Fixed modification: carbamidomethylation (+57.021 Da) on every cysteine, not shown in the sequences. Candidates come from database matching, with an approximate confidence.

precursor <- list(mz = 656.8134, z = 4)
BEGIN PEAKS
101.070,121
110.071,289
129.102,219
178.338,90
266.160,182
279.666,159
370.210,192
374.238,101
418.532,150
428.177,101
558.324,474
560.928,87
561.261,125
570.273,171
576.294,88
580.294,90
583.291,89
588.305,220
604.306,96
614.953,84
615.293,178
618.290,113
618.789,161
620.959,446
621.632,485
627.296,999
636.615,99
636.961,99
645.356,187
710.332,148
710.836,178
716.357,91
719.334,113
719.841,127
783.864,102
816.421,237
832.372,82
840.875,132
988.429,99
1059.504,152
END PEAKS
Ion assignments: {"y4": 374.238, "y6": 558.324, "y6(2+)": 279.666, "y7": 645.356, "y9": 816.421, "y11": 1059.504, "y19(3+)": 636.961, "b2": 266.160, "b7": 716.357, "b11(2+)": 570.273, "b12(2+)": 627.296, "b12(3+)": 418.532, "b14(2+)": 719.334, "b16(2+)": 840.875, "b16(3+)": 560.928, "b11-18(2+)": 561.261, "b12-18(2+)": 618.290, "b12-17(2+)": 618.789, "b14-18(2+)": 710.332, "b16-17(2+)": 832.372, "int(PSGK)": 370.210, "int(PSQD)": 428.177, "immonium Q": 101.070, "immonium H": 110.071, "b14-18(2+)+i": 710.836, "b14(2+)+i": 719.841}
Peptide call: HKGGQAHHGTQNPSQDQGNSPSGKGL
Match confidence: 90%
Molecular formula: C106H166N40O39; Theoretical neutral mass: 2623.2236 Da; Matched intensity: 68%; From protein: Semenogelin-2 (SEMG2, Q02383); Observed mass: 2623.224 Da; Stretches of unproven order: H1-K2, G3-H7, H8-Q11, P13-S14, G18-N19, P21-S22, G23-L26

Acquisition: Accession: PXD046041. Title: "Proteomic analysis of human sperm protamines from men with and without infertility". This sample is of Homo sapiens origin. The peptides come from proteins digested with chymotrypsin. The peptides were measured on Orbitrap Fusion Lumos.